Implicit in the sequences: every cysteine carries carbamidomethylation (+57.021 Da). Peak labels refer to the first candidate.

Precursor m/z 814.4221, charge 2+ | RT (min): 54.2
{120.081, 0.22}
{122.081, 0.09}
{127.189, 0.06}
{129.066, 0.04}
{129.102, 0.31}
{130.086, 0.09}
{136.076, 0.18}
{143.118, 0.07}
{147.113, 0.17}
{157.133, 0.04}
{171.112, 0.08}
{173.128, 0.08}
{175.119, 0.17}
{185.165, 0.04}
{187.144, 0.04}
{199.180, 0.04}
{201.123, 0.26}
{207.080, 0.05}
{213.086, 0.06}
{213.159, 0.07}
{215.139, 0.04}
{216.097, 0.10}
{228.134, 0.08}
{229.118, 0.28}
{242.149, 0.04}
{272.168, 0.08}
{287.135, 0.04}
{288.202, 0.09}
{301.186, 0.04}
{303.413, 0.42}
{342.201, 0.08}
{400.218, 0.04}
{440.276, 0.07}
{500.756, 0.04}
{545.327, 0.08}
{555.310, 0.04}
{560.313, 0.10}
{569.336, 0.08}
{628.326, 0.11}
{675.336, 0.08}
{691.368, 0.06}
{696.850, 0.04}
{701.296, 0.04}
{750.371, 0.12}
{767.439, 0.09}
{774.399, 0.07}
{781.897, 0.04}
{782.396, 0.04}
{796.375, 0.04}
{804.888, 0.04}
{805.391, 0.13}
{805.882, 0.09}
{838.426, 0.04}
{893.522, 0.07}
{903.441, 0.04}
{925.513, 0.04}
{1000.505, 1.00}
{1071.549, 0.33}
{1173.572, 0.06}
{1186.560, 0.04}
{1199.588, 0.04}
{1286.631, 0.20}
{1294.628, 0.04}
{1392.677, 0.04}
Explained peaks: 175.119 y1 | 560.313 y5 | 675.336 y6 | 774.399 y7 | 903.441 y8 | 1000.505 y9 | 500.756 y9^2 | 1071.549 y10 | 1199.588 y11 | 1286.631 y12 | 229.118 b2 | 342.201 b3 | 628.326 b6 | 691.368 y13-18^2 | 201.123 a2 | 143.118 internal VA-28 | 171.112 internal VA | 216.097 internal SQ | 287.135 internal SQA | 400.218 internal LSQA
Peptide: DLLSQAPEVDTVANR
Confidence: almost certain
Lower-ranked matches: -
Modifications: none
Elemental formula: C68H114N20O26
Explained intensity: 47%
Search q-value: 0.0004
Cleavage: one end was not made by the enzyme

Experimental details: Digestion was done with trypsin. The peptide ions were fragmented by HCD.